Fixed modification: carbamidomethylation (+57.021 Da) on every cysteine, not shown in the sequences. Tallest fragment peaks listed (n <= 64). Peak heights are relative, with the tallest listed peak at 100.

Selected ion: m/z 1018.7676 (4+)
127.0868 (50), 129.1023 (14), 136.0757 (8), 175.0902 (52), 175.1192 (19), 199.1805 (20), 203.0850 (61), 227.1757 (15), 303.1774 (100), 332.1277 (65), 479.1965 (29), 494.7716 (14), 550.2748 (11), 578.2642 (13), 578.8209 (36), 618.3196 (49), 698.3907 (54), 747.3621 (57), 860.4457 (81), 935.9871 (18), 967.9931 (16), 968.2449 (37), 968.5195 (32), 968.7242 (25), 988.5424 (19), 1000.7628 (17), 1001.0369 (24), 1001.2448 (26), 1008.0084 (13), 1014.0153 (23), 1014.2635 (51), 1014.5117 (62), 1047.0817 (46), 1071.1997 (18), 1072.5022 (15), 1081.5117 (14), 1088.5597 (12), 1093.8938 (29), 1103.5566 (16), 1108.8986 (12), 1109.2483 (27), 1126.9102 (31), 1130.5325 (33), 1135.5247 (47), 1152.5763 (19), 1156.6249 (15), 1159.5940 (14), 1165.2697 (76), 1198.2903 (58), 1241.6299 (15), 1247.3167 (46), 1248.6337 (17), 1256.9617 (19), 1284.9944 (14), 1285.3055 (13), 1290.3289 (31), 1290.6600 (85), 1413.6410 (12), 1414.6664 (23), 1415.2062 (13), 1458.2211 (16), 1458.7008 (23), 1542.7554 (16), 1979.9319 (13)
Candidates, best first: {"AMEFVDVTESNARWVQDFRLKAYASPAKLESIDGAR isolated at M+1": 0.65, "AMEFVDVTESN[Deamidated]ARWVQDFRLKAYASPAKLESIDGAR": 0.15, "AMEFVDVTESNARWVQ[Deamidated]DFRLKAYASPAKLESIDGAR": 0.10}
Source protein: Glutamine amidotransferase-like class 1 domain-containing protein 1 (GATD1, Q8NB37)
Residues: 50-85
Organism: Homo sapiens
Annotated peaks, taking the likeliest candidate:
* 136.0757 = imm. Y
* 175.0902 = a2
* 175.1192 = y1
* 203.0850 = b2
* 303.1774 = y3
* 332.1277 = b3
* 479.1965 = b4
* 494.7716 = y9++
* 578.2642 = b5
* 578.8209 = y11++
* 618.3196 = y6
* 698.3907 = y19+++
* 747.3621 = y7
* 860.4457 = y8
* 967.9931 = y34++++
* 968.2449 = y34++++ M+1
* 988.5424 = y9
* 1000.7628 = y35++++
* 1014.0153 = precursor-H2O++++
* 1014.2635 = precursor-NH3++++
* 1014.5117 = precursor-NH3++++ M+1
* 1047.0817 = y19++
* 1071.1997 = b28+++
* 1093.8938 = y29+++
* 1108.8986 = b29+++
* 1126.9102 = y30+++
* 1156.6249 = y11
* 1165.2697 = y31+++
* 1198.2903 = y32+++
* 1247.3167 = y33+++
* 1256.9617 = b33+++
* 1290.3289 = y34+++
* 1290.6600 = y34+++ M+1
* 1458.2211 = b25++

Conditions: Species sampled: Homo sapiens. Protease used: trypsin. The technique used to fragment the peptides was HCD.